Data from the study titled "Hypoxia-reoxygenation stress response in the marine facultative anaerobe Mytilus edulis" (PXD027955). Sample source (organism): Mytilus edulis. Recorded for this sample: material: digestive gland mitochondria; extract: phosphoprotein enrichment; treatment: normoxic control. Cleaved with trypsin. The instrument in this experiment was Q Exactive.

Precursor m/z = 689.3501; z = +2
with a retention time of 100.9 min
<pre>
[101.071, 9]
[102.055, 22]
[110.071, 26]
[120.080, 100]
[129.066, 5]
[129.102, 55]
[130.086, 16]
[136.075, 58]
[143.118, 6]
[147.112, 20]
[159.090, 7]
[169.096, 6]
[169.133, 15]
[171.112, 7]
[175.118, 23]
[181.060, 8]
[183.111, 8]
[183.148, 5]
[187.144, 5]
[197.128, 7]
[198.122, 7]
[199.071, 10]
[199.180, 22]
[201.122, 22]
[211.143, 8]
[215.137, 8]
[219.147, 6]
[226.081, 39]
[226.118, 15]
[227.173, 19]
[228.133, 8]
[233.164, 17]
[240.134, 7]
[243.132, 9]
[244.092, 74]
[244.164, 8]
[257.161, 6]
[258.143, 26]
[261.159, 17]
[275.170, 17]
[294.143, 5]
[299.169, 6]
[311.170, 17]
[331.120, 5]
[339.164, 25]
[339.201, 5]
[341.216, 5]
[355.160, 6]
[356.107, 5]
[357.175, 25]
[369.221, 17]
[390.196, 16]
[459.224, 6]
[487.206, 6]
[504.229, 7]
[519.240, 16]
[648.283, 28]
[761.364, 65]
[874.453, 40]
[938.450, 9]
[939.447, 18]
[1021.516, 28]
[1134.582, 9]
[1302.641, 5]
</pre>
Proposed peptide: ENLFILEEDQK (prob. 99%)
Modifications: none | Elemental formula: C61H96N14O22 | Calculated mass: 1376.6824 Da | Precursor mass error: +2.4 ppm | Matched intensity: 64% | Residues the ladder does not order: E1-N2
Identified fragments:
y1: 147.112
y2: 275.170
y3: 390.196
y4: 519.240
y5: 648.283
y6: 761.364
y7: 874.453
y8: 1021.516
b2: 244.092
b3: 357.175
y1-H2O: 129.102
y1-NH3: 130.086
y2-H2O: 257.161
y2-NH3: 258.143
b2-H2O: 226.081
b3-H2O: 339.164
a1: 102.055
IL-CO internal: 199.180
LE-CO internal: 215.137
IL internal: 227.173
NL internal: 228.133
LF-CO internal: 233.164
LE internal: 243.132
LF internal: 261.159
imm(Q): 101.071
imm(F): 120.080